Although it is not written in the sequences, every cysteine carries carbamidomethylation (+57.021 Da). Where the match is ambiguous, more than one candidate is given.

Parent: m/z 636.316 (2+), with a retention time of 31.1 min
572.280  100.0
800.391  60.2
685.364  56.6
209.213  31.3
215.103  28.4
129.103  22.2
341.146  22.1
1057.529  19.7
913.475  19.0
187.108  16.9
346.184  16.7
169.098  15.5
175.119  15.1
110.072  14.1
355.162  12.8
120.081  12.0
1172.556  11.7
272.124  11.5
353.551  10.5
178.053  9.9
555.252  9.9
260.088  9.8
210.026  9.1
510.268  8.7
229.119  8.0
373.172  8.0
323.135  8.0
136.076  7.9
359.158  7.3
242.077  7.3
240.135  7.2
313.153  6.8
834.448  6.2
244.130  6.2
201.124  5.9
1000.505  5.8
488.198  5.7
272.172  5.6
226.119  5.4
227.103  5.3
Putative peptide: VDGSIDLPENGR, probability 99%
Modifications: none; Intensity explained: 69%; Cleavages seen: 9 of 11
Fragment ions:
572.280  100.0 y(5)
800.391  60.2 y(7)
685.364  56.6 y(6)
209.213  31.3 n/a
215.103  28.4 b(2)
129.103  22.2 n/a
341.146  22.1 b(4)-H2O
1057.529  19.7 y(10)
913.475  19.0 y(8)
187.108  16.9 a(2)
346.184  16.7 y(3)
169.098  15.5 n/a
175.119  15.1 y(1)
110.072  14.1 n/a
355.162  12.8 n/a
120.081  12.0 n/a
1172.556  11.7 y(11)
272.124  11.5 b(3)
353.551  10.5 n/a
178.053  9.9 n/a
555.252  9.9 y(5)-NH3
260.088  9.8 internal DGS
210.026  9.1 n/a
510.268  8.7 n/a
229.119  8.0 internal ID
373.172  8.0 internal DGSI
323.135  8.0 n/a
136.076  7.9 n/a
359.158  7.3 b(4)
242.077  7.3 internal DGS-H2O
240.135  7.2 n/a
313.153  6.8 n/a
834.448  6.2 n/a
244.130  6.2 a(3)
201.124  5.9 internal SI
1000.505  5.8 y(9)
488.198  5.7 n/a
272.172  5.6 n/a
226.119  5.4 n/a
227.103  5.3 internal PE

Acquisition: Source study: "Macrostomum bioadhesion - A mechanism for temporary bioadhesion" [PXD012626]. The sample derives from Macrostomum lignano. The sample: strain: DV1; material: tail tissue; extract: deglycosylated. Digestion of the proteins employed trypsin. Tandem mass spectra were obtained on Q Exactive by means of HCD fragmentation.